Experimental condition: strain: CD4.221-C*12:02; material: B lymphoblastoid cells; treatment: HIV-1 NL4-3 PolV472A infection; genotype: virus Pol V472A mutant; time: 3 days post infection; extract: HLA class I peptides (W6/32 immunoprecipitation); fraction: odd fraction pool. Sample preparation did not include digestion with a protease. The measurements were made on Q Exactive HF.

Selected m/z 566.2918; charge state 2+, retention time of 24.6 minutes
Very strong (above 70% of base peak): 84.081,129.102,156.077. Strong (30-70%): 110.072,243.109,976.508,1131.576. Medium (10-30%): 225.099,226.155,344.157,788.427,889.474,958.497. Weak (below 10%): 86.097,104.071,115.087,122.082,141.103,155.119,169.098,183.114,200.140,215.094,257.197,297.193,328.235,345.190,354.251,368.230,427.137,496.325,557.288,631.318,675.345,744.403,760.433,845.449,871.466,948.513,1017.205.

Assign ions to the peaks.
{"86.097": "immonium L/I", "110.072": "immonium H", "156.077": "y1", "225.099": "y2-H2O", "243.109": "y2", "344.157": "y3", "345.190": "b3", "557.288": "parent-H2O^2", "675.345": "b6", "760.433": "a7", "788.427": "b7", "871.466": "b8-H2O", "889.474": "b8", "948.513": "a9", "958.497": "b9-H2O", "976.508": "b9", "1131.576": "parent"}

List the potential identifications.
STRQTTITSH - 99%

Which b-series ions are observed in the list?
b3, b6, b7, b8 and b9.